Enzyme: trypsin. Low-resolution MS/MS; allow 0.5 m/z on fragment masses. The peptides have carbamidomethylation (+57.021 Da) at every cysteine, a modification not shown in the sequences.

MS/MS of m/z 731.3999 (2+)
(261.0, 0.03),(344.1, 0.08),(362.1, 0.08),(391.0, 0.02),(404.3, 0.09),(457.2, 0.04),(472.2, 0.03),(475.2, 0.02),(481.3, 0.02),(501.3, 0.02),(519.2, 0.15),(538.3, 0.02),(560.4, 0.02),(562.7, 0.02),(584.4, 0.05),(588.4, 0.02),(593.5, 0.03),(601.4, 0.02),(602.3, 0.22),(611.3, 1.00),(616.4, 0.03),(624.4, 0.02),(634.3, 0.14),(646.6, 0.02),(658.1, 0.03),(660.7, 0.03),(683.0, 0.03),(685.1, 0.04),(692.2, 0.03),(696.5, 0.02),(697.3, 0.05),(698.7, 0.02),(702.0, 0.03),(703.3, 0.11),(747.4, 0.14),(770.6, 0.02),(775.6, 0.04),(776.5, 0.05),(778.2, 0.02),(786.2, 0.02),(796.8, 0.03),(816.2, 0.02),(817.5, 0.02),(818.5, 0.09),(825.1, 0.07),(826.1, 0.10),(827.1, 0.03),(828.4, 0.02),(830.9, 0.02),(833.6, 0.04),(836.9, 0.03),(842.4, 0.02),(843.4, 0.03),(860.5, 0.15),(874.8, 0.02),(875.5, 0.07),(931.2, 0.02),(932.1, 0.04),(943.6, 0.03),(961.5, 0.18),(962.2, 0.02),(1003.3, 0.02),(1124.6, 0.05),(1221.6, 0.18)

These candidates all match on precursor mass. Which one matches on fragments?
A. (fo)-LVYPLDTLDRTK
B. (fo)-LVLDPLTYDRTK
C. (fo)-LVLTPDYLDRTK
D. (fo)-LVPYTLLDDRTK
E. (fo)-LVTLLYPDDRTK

(fo)-LVPYTLLDDRTK, candidate D.

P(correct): 90%
Assigned peaks:
ion	m/z
y10^2	611.3
b5	602.3
y10	1221.6
y8	961.5
y4	519.2
y7	860.5
y5	634.3
y6	747.4
y3	404.3
y9	1124.6
b6-18	697.3
b5-18	584.4
y7-17	843.4
y5-18	616.4
y9^2	562.7
b7	828.4
y7-18	842.4
y8^2	481.3